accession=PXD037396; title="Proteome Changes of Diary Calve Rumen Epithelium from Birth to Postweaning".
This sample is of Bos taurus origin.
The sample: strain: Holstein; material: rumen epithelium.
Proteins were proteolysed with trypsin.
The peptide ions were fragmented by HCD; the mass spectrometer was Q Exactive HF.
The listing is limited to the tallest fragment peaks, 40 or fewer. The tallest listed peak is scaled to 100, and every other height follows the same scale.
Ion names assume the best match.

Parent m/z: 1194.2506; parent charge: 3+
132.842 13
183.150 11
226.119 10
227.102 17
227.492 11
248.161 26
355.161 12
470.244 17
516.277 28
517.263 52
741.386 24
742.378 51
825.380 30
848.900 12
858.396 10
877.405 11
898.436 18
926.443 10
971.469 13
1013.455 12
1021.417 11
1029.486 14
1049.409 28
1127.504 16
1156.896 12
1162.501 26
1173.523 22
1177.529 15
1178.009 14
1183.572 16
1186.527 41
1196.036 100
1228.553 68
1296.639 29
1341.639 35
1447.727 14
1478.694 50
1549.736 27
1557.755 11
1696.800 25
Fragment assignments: 517.263 y5 | 742.378 y7 | 1296.639 y23++ | 248.161 y2 | 1183.572 y21++ | 971.469 b9-H2O | 355.161 int PEQ | 183.150 a2 | 858.396 b8-H2O
Peptide matches:
- IPEQGYSTLPEPC[+57.0215]PVRDPEPVYTNVPQPGN[+0.9840]TK - tentative